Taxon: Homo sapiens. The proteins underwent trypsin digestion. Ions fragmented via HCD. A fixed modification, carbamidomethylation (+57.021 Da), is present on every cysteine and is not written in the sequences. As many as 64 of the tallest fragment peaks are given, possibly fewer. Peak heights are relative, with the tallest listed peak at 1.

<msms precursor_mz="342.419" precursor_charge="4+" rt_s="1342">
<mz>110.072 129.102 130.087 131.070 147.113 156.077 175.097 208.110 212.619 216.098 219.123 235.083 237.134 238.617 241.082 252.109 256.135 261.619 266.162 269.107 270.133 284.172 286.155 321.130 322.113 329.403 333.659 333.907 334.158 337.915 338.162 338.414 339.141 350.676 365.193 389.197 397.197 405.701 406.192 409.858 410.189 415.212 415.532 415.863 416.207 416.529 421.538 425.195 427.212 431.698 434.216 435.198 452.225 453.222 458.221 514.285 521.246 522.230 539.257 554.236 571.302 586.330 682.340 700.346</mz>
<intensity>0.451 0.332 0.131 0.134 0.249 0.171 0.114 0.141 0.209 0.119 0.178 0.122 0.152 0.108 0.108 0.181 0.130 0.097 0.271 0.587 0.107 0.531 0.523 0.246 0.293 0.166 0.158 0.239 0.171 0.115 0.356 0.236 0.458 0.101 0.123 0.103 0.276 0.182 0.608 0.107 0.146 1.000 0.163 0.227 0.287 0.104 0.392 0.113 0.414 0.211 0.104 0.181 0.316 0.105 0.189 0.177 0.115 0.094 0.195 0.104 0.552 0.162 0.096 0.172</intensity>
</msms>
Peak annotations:
mz,ion
147.11,y1 +K
284.17,y2 +H
415.21,y3 +M
208.11,y3++
514.29,y4 +V
571.30,y5 +G
286.16,y5++
700.35,y6 +E
350.68,y6++
458.22,y8++ +SQ
389.20,y10+++ +HI
427.21,y11+++ +N
339.14,b3 +SNH
452.23,b4 +I
539.26,b5 +S
270.13,b5++
334.16,b6++ +Q
129.10,y1-H2O
130.09,y1-NH3
266.16,y2-H2O
682.34,y6-H2O
405.70,y7-H2O++
406.19,y7-NH3++
321.13,b3-H2O
322.11,b3-NH3
434.22,b4-H2O
435.20,b4-NH3
521.25,b5-H2O
522.23,b5-NH3
261.62,b5-NH3++
337.92,p-H2O++++
338.16,p-NH3++++
216.10,int(SQ)
252.11,int(NH)
269.11,int(MH)
365.19,int(NHI)
425.20,int(GVMH)
110.07,immonium H
338.41,p-NH3++++ iso1
Rank 1: SNHISQEGVMHK
Certainty: secure, 99%
PTMs: none
Molecular formula: C56H91N19O19S
From protein: Ubiquitin carboxyl-terminal hydrolase 16 (USP16, Q9Y5T5)
Protein positions: 495-506
Protein's organism: Homo sapiens
Measured neutral mass: 1365.647 Da
Residues the ladder does not order: none